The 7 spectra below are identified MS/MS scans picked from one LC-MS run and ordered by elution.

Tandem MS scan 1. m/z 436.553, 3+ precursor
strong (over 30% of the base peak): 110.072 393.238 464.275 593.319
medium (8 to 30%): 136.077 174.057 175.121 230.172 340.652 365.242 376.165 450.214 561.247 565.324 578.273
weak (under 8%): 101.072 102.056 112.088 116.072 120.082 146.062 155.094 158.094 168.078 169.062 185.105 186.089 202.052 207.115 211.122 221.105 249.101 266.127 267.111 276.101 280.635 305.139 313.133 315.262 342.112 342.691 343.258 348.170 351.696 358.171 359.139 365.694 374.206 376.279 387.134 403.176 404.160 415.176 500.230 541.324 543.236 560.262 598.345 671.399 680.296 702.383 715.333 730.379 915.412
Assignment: (+229.16)-YAEHQGW(+31.99)R, 0.90
Explained peaks: y1 +R 175.121 | y3 +GW(+31.99) 450.214 | y4 +Q 578.273 | y5 +H 715.333 | y5(2+) 358.171 | y7 +AE 915.412 | b1 +(+229.16)-Y 393.238 | b2 +A 464.275 | b3 +E 593.319 | b4 +H 730.379 | b4(2+) 365.694 | y1-17 158.094 | y2-17 376.165 | y4-18 560.262 | y4-17 561.247 | a1 365.242 | a3 565.324 | a4 702.383 | internal QG 186.089 | internal EH-18 249.101 | internal HQ 266.127 | internal EH 267.111 | internal GW(+31.99) 276.101 | internal QGW(+31.99) 404.160 | immonium Q 101.072 | immonium E 102.056 | immonium H 110.072 | immonium R-17 112.088 | immonium Y 136.077 | tag ion 230.172

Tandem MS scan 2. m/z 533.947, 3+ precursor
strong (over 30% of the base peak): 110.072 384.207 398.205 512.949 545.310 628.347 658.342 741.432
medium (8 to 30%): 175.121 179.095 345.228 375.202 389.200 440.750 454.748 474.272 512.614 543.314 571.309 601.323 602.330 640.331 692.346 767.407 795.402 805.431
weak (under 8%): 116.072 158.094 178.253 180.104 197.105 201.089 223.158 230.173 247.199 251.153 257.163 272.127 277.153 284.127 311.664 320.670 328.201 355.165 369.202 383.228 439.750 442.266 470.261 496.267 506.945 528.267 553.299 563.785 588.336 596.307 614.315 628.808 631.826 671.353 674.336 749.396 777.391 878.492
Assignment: (+229.16)-H(+15.99)STSHLM(+15.99)AEAVR, 0.90
Explained peaks: y1 +R 175.121 | y3 +AV 345.228 | y4 +E 474.272 | y5 +A 545.310 | y6 +M(+15.99) 692.346 | y7 +L 805.431 | b1 +(+229.16)-H(+15.99) 383.228 | b2 +S 470.261 | b3 +T 571.309 | b4 +S 658.342 | b5 +H 795.402 | b5(2+) 398.205 | b6(2+) +L 454.748 | b7(2+) +M(+15.99) 528.267 | b8(2+) +A 563.785 | y1-17 158.094 | y2-17 257.163 | y3-17 328.201 | y6-64 628.347 | y6-18 674.336 | y7-64 741.432 | y8-64 878.492 | b3-18 553.299 | b3-18(2+) 277.153 | b4-18 640.331 | b4-18(2+) 320.670 | b5-18 777.391 | b5-18(2+) 389.200 | a2 442.266 | a3 543.314 | a5 767.407 | precursor-64(3+) 512.614 | internal AE 201.089 | internal HL-28 223.158 | internal HL 251.153 | internal AEA 272.127 | immonium H 110.072 | tag ion 230.173

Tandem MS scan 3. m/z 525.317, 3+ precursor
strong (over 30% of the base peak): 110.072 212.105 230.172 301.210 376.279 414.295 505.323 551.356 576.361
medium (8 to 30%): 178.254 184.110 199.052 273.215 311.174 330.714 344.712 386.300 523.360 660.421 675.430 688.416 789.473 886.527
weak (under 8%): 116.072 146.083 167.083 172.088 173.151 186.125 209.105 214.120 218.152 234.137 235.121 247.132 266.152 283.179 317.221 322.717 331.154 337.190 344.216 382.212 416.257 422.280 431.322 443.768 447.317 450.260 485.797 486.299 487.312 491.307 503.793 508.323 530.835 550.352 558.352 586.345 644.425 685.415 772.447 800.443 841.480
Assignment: (+229.16)-AIHHPNVAEK(+229.16), 0.99
Explained peaks: y1 +K(+229.16) 376.279 | y2 +E 505.323 | y3 +A 576.361 | y4 +V 675.430 | y5 +N 789.473 | y6 +P 886.527 | y6(2+) 443.768 | b1 +(+229.16)-A 301.210 | b2 +I 414.295 | b3 +H 551.356 | b4 +H 688.416 | b4(2+) 344.712 | b6(2+) +PN 450.260 | y2-18 487.312 | y3-18 558.352 | y5-17 772.447 | a1 273.215 | a2 386.300 | a3 523.360 | a4 660.421 | internal PN-28 184.110 | internal NV-28 186.125 | internal PN 212.105 | internal NV 214.120 | internal HP 235.121 | internal PNV 311.174 | internal PNVA 382.212 | immonium H 110.072 | tag ion 230.172

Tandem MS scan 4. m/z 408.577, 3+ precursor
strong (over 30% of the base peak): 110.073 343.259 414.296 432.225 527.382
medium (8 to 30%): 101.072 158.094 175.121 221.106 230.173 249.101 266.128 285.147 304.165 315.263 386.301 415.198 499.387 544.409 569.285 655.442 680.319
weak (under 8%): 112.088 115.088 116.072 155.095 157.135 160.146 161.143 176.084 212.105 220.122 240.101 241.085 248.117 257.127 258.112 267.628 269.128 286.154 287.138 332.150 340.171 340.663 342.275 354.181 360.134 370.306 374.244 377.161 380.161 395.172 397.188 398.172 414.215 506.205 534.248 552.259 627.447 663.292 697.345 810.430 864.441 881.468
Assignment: (+229.16)-IALQHQER, 0.99
Explained peaks: y1 +R 175.121 | y2 +E 304.165 | y3 +Q 432.225 | y4 +H 569.285 | y4(2+) 285.147 | y5 +Q 697.345 | y6 +L 810.430 | y7 +A 881.468 | b1 +(+229.16)-I 343.259 | b2 +A 414.296 | b3 +L 527.382 | b4 +Q 655.442 | y1-17 158.094 | y2-18 286.154 | y2-17 287.138 | y3-18 414.215 | y3-17 415.198 | y4-17 552.259 | y5-17 680.319 | y5-18(2+) 340.171 | y5-17(2+) 340.663 | y7-17 864.441 | a1 315.263 | a2 386.301 | a3 499.387 | a4 627.447 | internal QE-18 240.101 | internal QE 258.112 | internal QH 266.128 | internal HQE-18 377.161 | internal HQE 395.172 | immonium Q 101.072 | immonium H 110.073 | immonium R-17 112.088 | tag ion 230.173

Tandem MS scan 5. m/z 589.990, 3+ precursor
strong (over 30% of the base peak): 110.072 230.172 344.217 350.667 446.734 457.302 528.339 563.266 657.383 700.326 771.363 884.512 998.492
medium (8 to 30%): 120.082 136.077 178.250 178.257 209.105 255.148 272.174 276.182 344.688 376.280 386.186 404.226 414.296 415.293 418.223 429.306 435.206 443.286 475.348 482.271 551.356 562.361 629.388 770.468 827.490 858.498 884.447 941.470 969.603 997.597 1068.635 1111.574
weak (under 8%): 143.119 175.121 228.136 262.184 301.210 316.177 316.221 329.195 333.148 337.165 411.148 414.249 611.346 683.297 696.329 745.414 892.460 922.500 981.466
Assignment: (+229.16)-NIAELGGLAHQM(+31.99)PR, 0.90
Explained peaks: y1 +R 175.121 | y2 +P 272.174 | y3 +M(+31.99) 435.206 | y4 +Q 563.266 | y5 +H 700.326 | y5(2+) 350.667 | y6 +A 771.363 | y6(2+) 386.186 | y7 +L 884.447 | y8 +G 941.470 | y9 +G 998.492 | y10 +L 1111.574 | b1 +(+229.16)-N 344.217 | b2 +I 457.302 | b3 +A 528.339 | b4 +E 657.383 | b5 +L 770.468 | b6 +G 827.490 | b7 +G 884.512 | b8 +L 997.597 | b9 +A 1068.635 | y2-17 255.148 | y5-17 683.297 | y9-17 981.466 | a1 316.221 | a2 429.306 | a4 629.388 | a8 969.603 | internal AH 209.105 | internal LGG 228.136 | internal AHQ 337.165 | immonium H 110.072 | tag ion 230.172

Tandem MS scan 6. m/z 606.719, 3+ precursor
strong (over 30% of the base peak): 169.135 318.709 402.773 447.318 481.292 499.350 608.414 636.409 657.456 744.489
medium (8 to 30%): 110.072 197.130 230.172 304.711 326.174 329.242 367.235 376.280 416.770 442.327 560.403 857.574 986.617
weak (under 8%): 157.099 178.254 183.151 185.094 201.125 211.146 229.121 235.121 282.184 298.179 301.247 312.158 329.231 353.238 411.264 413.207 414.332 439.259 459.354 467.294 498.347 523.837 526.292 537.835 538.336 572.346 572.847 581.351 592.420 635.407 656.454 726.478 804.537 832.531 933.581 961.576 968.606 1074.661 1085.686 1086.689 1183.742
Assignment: (+229.16)-VIGHPVEISPLAK(+229.16), 0.99
Explained peaks: y1 +K(+229.16) 376.280 | y2 +A 447.318 | y3 +L 560.403 | y4 +P 657.456 | y4(2+) 329.231 | y5 +S 744.489 | y6 +I 857.574 | y7 +E 986.617 | y8 +V 1085.686 | b1 +(+229.16)-V 329.242 | b2 +I 442.327 | b3 +G 499.350 | b4 +H 636.409 | b4(2+) 318.709 | b5(2+) +P 367.235 | b6 +V 832.531 | b6(2+) 416.770 | b7 +E 961.576 | b7(2+) 481.292 | b8 +I 1074.661 | b8(2+) 537.835 | b9(2+) +S 581.351 | y5-18 726.478 | y7-18 968.606 | b9-18(2+) 572.346 | a1 301.247 | a2 414.332 | a4 608.414 | a6 804.537 | a7 933.581 | internal SP-28 157.099 | internal PV-28 169.135 | internal PL-28 183.151 | internal SP 185.094 | internal PV 197.130 | internal IS 201.125 | internal PL 211.146 | internal VE 229.121 | internal HP 235.121 | internal PLA 282.184 | internal ISP 298.179 | internal PVE 326.174 | internal ISPL 411.264 | internal PVEI 439.259 | internal PVEIS 526.292 | immonium H 110.072 | tag ion 230.172 | b8(2+) 13C 538.336 | y8 13C 1086.689

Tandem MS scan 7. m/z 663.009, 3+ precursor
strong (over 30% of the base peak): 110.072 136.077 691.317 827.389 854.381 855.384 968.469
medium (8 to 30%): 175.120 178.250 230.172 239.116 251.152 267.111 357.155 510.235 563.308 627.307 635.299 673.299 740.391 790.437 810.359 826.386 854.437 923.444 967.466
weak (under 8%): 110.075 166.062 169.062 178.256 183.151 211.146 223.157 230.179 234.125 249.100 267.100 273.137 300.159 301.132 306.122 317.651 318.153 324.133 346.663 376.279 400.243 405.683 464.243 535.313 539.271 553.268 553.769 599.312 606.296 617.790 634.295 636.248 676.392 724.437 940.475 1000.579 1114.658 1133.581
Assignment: (+229.16)-M(+15.99)SYLNPLIHYGYDR, 0.99
Explained peaks: y1 +R 175.120 | y4 +GYD 510.235 | y5 +Y 673.299 | y6 +H 810.359 | y6(2+) 405.683 | y7 +I 923.444 | y9 +PL 1133.581 | b2 +(+229.16)-M(+15.99)S 464.243 | b3 +Y 627.307 | b4 +L 740.391 | b5 +N 854.437 | b2-64 400.243 | b3-64 563.308 | b4-64 676.392 | b5-64 790.437 | b7-64 1000.579 | a3 599.312 | immonium H 110.072 | immonium Y 136.077 | tag ion 230.172

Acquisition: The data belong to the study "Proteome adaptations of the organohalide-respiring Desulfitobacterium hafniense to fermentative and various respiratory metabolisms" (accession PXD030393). The sample under study is from Desulfitobacterium hafniense DCB-2. Sample conditions: strain: DCB-2; material: cells; extract: OFF-Gel peptide fraction; fraction: 09. The proteins underwent trypsin digestion. Measured on Orbitrap Fusion Lumos (HCD).